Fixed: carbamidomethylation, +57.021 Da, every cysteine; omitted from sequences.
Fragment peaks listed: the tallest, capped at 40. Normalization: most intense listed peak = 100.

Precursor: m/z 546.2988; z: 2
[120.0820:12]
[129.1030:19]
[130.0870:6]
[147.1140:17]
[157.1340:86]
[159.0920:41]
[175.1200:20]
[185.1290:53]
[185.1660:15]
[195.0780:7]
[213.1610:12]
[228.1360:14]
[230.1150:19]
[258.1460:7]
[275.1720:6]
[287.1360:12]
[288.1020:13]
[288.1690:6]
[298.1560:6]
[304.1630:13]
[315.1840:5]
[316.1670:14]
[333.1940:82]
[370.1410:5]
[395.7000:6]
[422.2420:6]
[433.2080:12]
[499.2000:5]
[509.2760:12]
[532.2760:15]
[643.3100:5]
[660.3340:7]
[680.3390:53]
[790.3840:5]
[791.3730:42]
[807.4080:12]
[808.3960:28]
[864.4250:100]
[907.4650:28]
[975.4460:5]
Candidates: {"AIVQGNSFQK": 0.99}
Mods: none | Chemical formula: C48H78N14O15 | Calculated mass: 1090.5771 Da | Share of listed intensity explained: 51% | Bond coverage: 7 of 9 | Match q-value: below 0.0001 | Observed mass: 1090.583 Da
What each peak is:
* 120.0820 = imm(F)
* 129.1030 = y1-18
* 130.0870 = y1-17
* 147.1140 = y1
* 157.1340 = a2
* 185.1290 = b2
* 185.1660 = int. IV-28
* 213.1610 = int. IV
* 228.1360 = int. VQ
* 258.1460 = y2-17
* 275.1720 = y2
* 395.7000 = y7-18^2+
* 422.2420 = y3
* 509.2760 = y4
* 680.3390 = y6
* 790.3840 = y7-18
* 791.3730 = y7-17
* 808.3960 = y7
* 907.4650 = y8

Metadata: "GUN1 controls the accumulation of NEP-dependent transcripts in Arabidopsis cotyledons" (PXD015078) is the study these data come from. Organism of origin: Arabidopsis thaliana. Soluble protein extracts from 6-day-old seedlings grown on plates with or without the plastid translation inhibitor lincomycin were analysed by DDA proteomics to find chloroplast transit peptide fragments. Wild type and gun1 mutants were compared; the runs here are wild type (Col-0) only. Conditions of this sample: strain: Col-0; genotype: wild type; material: seedlings (cotyledons); treatment: lincomycin; time: 6 days after sowing; extract: soluble protein fraction. Protein cleavage by trypsin. MS/MS acquired on Q Exactive.